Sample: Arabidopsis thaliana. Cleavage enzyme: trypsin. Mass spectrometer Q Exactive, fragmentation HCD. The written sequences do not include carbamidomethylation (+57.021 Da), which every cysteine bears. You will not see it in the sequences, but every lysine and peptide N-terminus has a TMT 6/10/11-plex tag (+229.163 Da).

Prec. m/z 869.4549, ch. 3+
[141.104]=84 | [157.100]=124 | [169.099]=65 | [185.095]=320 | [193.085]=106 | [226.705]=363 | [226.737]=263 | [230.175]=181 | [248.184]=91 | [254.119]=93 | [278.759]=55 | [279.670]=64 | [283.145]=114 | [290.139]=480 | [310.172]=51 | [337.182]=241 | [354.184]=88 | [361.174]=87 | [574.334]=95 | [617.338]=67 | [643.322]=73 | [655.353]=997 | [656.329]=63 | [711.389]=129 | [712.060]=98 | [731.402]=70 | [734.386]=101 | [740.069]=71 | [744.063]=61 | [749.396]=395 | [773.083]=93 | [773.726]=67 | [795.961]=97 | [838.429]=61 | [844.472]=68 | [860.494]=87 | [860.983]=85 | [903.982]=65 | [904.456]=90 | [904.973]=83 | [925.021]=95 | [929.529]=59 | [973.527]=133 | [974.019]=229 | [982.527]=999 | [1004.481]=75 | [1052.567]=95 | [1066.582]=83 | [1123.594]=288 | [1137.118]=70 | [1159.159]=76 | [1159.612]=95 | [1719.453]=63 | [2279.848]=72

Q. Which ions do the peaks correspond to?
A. {"141.104": "int PA-CO", "157.100": "int PS-CO", "169.099": "int PA", "185.095": "int PS", "193.085": "y2", "230.175": "cleaved tag", "279.670": "b3++", "283.145": "int PAN", "290.139": "y3", "337.182": "b4++", "354.184": "int PANA", "361.174": "y4", "617.338": "b9++", "643.322": "y7", "655.353": "b4-H2O", "656.329": "b4-NH3", "731.402": "int KEED", "795.961": "b10++", "860.494": "b11++", "860.983": "b11++ 13C", "925.021": "b12++", "973.527": "b13-H2O++", "974.019": "b13-NH3++", "982.527": "b13++", "1004.481": "b7-NH3", "1066.582": "b15++", "1123.594": "b16++"}

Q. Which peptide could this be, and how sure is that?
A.
1. GRDDFSNVLKEEDPANAPSS (very high)

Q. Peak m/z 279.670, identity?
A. m/z 279.670 is assigned as b3++, that is, the first 3 residues (GRD), charge 2+.

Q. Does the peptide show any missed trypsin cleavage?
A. Yes; the enzyme missed 2, after R2 and K10.

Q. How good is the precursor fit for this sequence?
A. The mass error is +15.5 ppm, as the calculated m/z is 869.4415.